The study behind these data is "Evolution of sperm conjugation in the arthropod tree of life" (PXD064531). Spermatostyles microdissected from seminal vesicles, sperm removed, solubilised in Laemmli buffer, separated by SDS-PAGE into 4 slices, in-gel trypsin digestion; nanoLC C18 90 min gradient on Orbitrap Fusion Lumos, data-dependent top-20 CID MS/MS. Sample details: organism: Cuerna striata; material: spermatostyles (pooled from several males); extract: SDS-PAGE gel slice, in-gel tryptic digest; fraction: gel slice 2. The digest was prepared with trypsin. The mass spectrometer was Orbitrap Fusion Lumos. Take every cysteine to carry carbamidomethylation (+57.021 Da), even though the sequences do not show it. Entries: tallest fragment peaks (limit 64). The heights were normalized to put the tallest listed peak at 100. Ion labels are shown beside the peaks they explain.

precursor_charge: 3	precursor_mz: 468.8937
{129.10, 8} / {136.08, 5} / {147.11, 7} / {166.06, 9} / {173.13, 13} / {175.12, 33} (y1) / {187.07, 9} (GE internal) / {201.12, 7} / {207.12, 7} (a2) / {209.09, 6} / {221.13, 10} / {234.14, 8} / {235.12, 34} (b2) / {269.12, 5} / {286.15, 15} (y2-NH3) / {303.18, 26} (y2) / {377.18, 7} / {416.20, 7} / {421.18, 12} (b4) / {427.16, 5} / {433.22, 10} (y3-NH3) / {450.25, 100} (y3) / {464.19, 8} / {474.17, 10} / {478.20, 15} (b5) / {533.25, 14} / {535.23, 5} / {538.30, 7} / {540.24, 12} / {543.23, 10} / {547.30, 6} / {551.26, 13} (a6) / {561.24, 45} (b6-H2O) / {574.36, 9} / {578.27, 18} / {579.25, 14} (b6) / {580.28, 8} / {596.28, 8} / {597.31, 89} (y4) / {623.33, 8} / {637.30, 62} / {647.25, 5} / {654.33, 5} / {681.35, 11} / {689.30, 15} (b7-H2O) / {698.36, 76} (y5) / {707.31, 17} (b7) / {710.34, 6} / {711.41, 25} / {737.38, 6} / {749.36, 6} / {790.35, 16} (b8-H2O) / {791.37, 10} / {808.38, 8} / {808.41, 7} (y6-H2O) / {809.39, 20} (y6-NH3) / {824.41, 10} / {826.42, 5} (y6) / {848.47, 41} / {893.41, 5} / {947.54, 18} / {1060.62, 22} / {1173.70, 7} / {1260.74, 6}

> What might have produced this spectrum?
PHGEGTQTFFQR
Estimated probability: 99%

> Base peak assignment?
m/z 450.25 = y3; the last 3 residues (FQR), charge 1+.

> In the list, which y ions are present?
y1, y2, y3, y4, y5 and y6.

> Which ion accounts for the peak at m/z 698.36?
m/z 698.36 = y5; the last 5 residues (TFFQR), charge 1+.

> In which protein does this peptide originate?
ATP synthase subunit gamma (g.2178, A0A1B6EJI0, Cuerna arida), residues 44 to 55.